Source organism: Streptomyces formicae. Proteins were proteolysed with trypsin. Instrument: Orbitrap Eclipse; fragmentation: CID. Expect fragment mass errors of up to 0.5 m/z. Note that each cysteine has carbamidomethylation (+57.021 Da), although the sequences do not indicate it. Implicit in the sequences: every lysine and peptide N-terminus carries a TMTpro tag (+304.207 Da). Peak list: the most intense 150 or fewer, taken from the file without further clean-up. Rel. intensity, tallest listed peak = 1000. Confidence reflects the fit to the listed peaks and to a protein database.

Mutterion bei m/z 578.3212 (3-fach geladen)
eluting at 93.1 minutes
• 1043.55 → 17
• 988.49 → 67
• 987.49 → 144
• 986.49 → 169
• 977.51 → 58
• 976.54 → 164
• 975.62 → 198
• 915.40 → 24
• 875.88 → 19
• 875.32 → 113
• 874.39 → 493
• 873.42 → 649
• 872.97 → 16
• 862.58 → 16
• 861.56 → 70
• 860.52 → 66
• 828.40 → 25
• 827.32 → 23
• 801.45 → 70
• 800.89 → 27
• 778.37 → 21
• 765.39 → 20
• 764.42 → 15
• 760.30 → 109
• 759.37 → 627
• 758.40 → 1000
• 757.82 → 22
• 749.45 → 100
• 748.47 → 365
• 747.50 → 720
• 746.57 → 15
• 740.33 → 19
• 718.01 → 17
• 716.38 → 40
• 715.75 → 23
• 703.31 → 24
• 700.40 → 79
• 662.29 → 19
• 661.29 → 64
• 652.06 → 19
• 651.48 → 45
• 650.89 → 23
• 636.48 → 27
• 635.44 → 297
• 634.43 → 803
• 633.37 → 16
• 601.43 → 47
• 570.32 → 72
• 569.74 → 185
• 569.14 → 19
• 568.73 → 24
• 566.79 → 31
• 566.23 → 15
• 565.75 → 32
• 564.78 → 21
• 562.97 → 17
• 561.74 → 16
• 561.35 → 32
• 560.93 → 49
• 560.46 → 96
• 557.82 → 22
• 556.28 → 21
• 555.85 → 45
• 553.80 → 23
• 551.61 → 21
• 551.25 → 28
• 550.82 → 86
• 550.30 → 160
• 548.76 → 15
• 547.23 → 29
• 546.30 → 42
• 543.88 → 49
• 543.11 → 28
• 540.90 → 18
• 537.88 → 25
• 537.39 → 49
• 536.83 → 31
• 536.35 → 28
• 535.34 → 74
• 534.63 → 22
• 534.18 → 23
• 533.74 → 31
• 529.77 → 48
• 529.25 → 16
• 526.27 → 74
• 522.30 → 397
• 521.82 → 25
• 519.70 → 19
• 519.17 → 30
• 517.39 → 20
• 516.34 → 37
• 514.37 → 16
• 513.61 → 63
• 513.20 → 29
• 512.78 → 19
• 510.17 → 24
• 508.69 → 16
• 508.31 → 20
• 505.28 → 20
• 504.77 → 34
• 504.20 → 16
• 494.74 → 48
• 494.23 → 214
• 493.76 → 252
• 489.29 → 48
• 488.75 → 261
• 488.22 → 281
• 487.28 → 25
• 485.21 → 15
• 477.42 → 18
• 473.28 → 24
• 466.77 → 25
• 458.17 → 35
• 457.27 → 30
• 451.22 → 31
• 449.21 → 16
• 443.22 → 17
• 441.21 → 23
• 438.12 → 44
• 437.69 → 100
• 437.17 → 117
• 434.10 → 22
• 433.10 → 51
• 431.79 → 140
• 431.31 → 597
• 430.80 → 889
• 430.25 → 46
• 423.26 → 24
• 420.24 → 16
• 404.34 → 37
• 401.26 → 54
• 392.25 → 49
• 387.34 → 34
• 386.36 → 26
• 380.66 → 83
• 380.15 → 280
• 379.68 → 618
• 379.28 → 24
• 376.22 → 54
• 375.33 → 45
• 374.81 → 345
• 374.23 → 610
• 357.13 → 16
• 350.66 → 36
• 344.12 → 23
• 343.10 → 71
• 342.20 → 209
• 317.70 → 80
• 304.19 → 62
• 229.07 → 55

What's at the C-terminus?
It is arginine (R).

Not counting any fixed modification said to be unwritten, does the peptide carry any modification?
None to report.

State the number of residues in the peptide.
Peptide length = 12 residues.

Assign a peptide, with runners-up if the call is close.
VMVILDPDLEER (99%)

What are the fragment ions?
[(304.19, "y2"), (374.23, "b4^2+"), (379.68, "y6^2+"), (404.34, "b1"), (430.80, "b5^2+"), (437.17, "y7^2+"), (488.22, "b6^2+"), (493.76, "y8^2+"), (535.34, "b2"), (536.35, "b2 13C"), (546.30, "y4"), (550.30, "y9^2+"), (634.43, "b3"), (635.44, "b3 13C"), (661.29, "y5"), (662.29, "y5 13C"), (747.50, "b4"), (748.47, "b4 13C"), (758.40, "y6"), (759.37, "y6 13C"), (860.52, "b5"), (873.42, "y7"), (975.62, "b6"), (986.49, "y8")]

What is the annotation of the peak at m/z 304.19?
The peak at m/z 304.19 is the ion y2, which here means the last 2 residues (ER), charge 1+.

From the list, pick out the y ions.
y2, y4, y5, y6, y7, y8 and y9.

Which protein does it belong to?
Small ribosomal subunit protein bS6 (rpsF, A0ABY3WY54), residues 6 to 17.

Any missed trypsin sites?
There are none.